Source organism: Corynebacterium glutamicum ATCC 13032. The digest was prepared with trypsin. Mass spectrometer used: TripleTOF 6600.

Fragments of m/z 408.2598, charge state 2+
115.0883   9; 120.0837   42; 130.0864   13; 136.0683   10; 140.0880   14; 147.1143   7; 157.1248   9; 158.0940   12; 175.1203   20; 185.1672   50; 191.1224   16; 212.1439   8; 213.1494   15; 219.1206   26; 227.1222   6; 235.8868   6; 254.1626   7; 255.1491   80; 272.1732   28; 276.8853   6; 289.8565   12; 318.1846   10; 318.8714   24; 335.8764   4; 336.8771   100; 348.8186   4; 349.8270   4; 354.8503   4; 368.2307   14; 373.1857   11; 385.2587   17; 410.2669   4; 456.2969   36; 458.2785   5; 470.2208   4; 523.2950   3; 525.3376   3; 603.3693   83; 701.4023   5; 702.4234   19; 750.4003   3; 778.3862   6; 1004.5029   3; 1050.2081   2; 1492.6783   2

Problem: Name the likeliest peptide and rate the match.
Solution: IVFALPR
Posterior probability: 99%

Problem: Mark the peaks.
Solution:
175.1203: y1
272.1732: y2
385.2587: y3
456.2969: y4
603.3693: y5
158.0940: y1-NH3
254.1626: y2-H2O
255.1491: y2-NH3
368.2307: y3-NH3
185.1672: a2
318.1846: VFA internal
120.0837: immonium F

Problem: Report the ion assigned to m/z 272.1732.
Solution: At m/z 272.1732 the ion is y2, which denotes the last 2 residues (PR), charge 1+.

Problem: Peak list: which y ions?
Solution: y1, y2, y3, y4 and y5.